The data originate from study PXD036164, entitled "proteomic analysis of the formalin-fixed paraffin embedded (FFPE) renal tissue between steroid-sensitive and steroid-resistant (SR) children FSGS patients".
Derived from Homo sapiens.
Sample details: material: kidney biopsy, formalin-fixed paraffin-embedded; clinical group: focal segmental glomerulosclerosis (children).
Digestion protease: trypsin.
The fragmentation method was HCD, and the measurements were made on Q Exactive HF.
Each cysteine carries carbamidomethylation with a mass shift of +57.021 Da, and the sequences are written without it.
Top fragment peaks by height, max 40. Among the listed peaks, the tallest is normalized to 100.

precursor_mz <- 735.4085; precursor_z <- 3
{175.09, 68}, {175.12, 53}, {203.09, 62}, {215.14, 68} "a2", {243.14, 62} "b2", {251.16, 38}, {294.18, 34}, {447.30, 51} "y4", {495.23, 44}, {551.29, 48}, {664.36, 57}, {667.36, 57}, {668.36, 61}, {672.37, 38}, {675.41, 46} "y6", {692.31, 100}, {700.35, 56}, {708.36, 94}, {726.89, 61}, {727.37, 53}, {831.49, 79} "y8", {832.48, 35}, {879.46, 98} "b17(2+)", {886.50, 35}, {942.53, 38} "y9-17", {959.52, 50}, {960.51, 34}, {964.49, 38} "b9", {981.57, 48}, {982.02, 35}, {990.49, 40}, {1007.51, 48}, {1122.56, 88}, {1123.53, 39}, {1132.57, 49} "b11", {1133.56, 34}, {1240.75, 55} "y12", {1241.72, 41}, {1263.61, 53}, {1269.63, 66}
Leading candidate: LEAELAAHEPAIQGVLDTGK[+14.0157]K
Posterior probability: 35%
Next best: -